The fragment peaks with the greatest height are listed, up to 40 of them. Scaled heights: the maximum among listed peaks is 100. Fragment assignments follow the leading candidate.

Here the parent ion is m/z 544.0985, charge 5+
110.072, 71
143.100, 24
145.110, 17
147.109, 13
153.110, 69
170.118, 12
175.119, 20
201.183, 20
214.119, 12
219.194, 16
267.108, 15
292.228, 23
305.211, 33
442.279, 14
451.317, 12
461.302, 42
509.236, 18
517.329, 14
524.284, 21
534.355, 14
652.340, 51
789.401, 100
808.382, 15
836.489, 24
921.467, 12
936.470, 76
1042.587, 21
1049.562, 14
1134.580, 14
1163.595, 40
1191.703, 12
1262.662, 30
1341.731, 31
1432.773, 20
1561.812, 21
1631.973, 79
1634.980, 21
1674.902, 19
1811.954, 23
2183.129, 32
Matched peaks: [(175.119, "y1"), (524.284, "y4"), (652.340, "y5"), (789.401, "y6"), (936.470, "y7"), (1049.562, "y8"), (1163.595, "y9"), (1262.662, "y10"), (1432.773, "y12"), (1561.812, "y13"), (1674.902, "y14"), (1811.954, "y15"), (2183.129, "y18"), (534.355, "b2"), (1042.587, "b6"), (1341.731, "b9"), (517.329, "b2-NH3"), (214.119, "int VN"), (267.108, "int EH"), (509.236, "int LEEH"), (110.072, "Imm-H"), (305.211, "whole tag")]
Rank 1: TK(+304.21)LEEHLEGIVNIFHQYSVR, very high, 99%
Mass error: -3.3 ppm; Matched intensity: 61%; Bond coverage: 14 of 19; Protein's organism: Homo sapiens; Residues the ladder does not order: T1-K2, L3-E5, Y17-V19

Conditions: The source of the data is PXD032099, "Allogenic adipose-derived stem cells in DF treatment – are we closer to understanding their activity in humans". Organism(s): Homo sapiens. A non-randomized clinical trial compared topical allogeneic adipose-derived stem cells in fibrin gel with fibrin gel alone for neuropathic diabetic foot ulcers. Wound scrapings from a subset of patients in each group were collected before (day 0) and one week after (day 7) application and profiled by iTRAQ proteomics to find proteins linked to healing. Digested with trypsin. MS used: Q Exactive. Multiply charged fragments may be listed at their singly charged m/z, since the data were charge-deconvoluted.